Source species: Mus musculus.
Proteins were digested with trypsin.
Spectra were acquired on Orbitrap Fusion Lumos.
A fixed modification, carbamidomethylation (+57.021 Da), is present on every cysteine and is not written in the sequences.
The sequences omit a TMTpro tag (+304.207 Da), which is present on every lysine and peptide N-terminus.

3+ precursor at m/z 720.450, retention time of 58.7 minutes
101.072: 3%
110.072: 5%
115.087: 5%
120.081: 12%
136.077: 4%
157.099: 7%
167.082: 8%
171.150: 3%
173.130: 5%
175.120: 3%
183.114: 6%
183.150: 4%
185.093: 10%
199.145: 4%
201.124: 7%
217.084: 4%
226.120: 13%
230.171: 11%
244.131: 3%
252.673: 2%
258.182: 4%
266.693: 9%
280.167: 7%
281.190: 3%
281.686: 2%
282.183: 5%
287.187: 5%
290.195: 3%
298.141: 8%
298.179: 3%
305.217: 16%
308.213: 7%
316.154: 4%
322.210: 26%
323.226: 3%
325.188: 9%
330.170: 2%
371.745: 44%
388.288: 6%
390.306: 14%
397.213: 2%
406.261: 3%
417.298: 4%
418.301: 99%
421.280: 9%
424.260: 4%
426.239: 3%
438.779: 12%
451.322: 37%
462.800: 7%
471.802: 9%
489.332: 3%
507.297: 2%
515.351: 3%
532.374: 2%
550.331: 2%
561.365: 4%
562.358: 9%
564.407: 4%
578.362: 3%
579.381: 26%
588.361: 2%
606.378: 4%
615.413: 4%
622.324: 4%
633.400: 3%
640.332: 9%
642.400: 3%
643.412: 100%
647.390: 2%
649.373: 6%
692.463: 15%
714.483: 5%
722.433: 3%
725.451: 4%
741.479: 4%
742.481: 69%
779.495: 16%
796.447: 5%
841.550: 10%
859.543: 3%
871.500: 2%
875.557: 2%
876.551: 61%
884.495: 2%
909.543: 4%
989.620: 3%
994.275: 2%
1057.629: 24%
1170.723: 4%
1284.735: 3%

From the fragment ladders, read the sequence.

Charge 3+ and m/z 720.450 put the neutral mass of the precursor at 2158.328 Da.

Take water plus a proton (19.018) as the start and read the y series from the C-terminus:
y1 451.322: +432.304 = K(+304.21)
y2 579.381: +128.059 = Q
y3 692.463: +113.082 = L/I
y4 779.495: +87.032 = S
y5 876.551: +97.056 = P
Going from the last y ion to the whole peptide (MH+): 1282.78 = an unassigned stretch

b ladder, starting at 1.007 for a proton, read from the N-terminus:
b1 418.301: +417.294 = L/I with the terminal +304.21
b2 515.351: +97.050 = P
b3 643.412: +128.061 = Q
b4 742.481: +99.069 = V
b5 841.550: +99.069 = V
b7 1057.629: +216.079 = a mass that would fit D + T, or E + S

b 1057.629 plus y 876.551 differs from the neutral mass plus two protons by 226.16 = a gap consistent with L/I + L/I

Reading, N- to C-terminus: LPQVV[216.079 Da][226.16 Da]PSLQK (unresolved stretches are given as masses). Leu and Ile weigh the same, so both are written L.

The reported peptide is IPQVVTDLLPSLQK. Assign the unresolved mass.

- TD: calculated 216.075, observed 216.079
- LL: calculated 226.168, observed 226.16
Whole peptide: calculated 2158.322 Da, measured 2158.328.

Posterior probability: 0.99
Peak annotations: 451.322 y1, 579.381 y2, 290.195 y2^2+, 692.463 y3, 779.495 y4, 876.551 y5, 438.779 y5^2+, 418.301 b1, 515.351 b2, 643.412 b3, 742.481 b4, 841.550 b5, 1057.629 b7, 562.358 y2-NH3, 725.451 b4-NH3, 390.306 a1, 615.413 a3, 714.483 a4, 157.099 internal-PS-CO, 167.082 internal-PS-H2O, 171.150 internal-VV-CO, 173.130 internal-VT-CO, 183.114 internal-VT-H2O, 185.093 internal-PS, 199.145 internal-VV, 201.124 internal-VT, 217.084 internal-TD, 226.120 internal-PQ, 280.167 internal-LPS-H2O, 298.141 internal-VTD-H2O, 298.179 internal-LPS, 316.154 internal-VTD, 325.188 internal-PQV, 330.170 internal-TDL, 424.260 internal-PQVV, 426.239 internal-PSLQ, 640.332 internal-PQVVTD, 101.072 Imm-Q, 305.217 whole tag